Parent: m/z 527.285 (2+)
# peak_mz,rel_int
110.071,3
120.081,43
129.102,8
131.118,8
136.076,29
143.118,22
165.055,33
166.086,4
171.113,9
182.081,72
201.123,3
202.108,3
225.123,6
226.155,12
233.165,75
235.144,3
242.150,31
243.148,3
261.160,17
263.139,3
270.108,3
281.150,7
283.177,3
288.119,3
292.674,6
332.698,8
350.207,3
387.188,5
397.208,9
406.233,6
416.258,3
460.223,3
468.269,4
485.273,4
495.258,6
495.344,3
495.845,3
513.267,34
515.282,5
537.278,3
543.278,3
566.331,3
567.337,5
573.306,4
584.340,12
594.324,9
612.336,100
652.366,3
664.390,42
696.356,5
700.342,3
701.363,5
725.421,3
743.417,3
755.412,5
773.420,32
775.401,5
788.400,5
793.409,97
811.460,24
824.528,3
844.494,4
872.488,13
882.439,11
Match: FLPKGTEVY (confidence 0.99)
Mods: none
Matched intensity: 64%
Organism: Homo sapiens
Precursor neutral mass: 1052.555 Da
Annotation: immonium F 120.081 | immonium Y 136.076 | y1 182.081 | internal-PK 226.155 | a2 233.165 | b4-NH3++ 235.144 | b2-H2O 243.148 | b2 261.160 | y2-H2O 263.139 | internal-GTE-H2O 270.108 | y2 281.150 | internal-PKG 283.177 | internal-GTE 288.119 | internal-GTEV 387.188 | y7++ 397.208 | internal-PKGTE 513.267 | internal-PKGTEV 612.336 | y6 696.356 | b7-H2O 755.412 | b7 773.420 | y7-H2O 775.401 | y7 793.409 | a8 844.494 | b8 872.488
Probably mixed in: LQFPVGRVH (2+), giving b2 242.150 | y4 468.269 | y5 567.337 | y6 664.390 | y7 811.460

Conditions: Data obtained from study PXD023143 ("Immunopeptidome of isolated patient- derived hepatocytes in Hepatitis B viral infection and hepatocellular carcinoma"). Derived from Homo sapiens. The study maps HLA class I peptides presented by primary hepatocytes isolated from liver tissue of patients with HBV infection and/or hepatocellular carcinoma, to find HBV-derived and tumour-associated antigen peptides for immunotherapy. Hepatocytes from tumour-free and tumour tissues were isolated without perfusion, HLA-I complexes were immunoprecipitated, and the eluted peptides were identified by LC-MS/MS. The sample: extract: HLA-I bound peptides (immunoprecipitation). The peptides were analyzed without enzymatic digestion. MS instrument: Orbitrap Fusion Lumos | fragmentation: HCD.